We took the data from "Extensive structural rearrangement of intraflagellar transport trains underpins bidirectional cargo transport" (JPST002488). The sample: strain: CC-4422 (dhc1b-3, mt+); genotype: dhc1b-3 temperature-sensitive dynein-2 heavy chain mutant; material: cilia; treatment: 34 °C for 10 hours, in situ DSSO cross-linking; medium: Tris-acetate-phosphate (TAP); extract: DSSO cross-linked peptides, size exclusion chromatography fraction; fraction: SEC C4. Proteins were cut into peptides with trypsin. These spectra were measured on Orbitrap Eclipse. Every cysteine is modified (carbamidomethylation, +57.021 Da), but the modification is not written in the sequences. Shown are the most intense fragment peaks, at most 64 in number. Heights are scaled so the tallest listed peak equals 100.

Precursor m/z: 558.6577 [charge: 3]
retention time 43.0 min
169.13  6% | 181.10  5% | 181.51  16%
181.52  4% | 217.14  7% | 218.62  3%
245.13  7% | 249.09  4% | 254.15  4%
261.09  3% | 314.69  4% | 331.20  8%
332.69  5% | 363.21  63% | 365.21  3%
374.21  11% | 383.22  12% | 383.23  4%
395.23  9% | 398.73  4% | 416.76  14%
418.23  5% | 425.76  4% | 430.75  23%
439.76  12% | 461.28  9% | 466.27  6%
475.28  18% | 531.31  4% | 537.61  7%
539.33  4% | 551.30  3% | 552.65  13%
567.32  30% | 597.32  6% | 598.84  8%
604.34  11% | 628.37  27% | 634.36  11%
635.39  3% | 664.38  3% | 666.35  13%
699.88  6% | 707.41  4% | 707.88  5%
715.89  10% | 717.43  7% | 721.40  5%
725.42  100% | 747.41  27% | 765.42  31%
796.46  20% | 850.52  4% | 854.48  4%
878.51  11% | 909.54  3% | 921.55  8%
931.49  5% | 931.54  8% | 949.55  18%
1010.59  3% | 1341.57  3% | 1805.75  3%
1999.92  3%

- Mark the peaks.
  331.20 (y3+), 418.23 (y4+), 531.31 (y5+), 628.37 (y6+), 314.69 (y6++), 725.42 (y7+), 363.21 (y7++), 796.46 (y8+), 398.73 (y8++), 909.54 (y9+), 1010.59 (y10+), 567.32 (b5+), 664.38 (b6+), 332.69 (b6++), 765.42 (b7+), 383.22 (b7++), 878.51 (b8+), 439.76 (b8++), 949.55 (b9+), 475.28 (b9++), 707.41 (y7-H2O+), 218.62 (b4-H2O++), 747.41 (b7-H2O+), 374.21 (b7-H2O++), 430.75 (b8-H2O++), 931.54 (b9-H2O+), 466.27 (b9-H2O++), 539.33 (a5+), 850.52 (a8+), 921.55 (a9+), 552.65 (prec-H2O+++), 383.23 (int PTLA), 395.23 (int PPLS)

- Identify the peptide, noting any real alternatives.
  1. ERAPLPTLAPPLSPSK (prob. 99%)

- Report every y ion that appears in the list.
  y3, y4, y5, y6, y7, y8, y9 and y10.

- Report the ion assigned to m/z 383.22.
  The annotation at m/z 383.22 is b7++, which stands for the first 7 residues (ERAPLPT), charge 2+.

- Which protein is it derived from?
  Uncharacterized protein (CHLRE_14g630200v5, A0A2K3CYM6), residues 616 to 631.

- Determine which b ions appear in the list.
  b5, b6, b7, b8 and b9.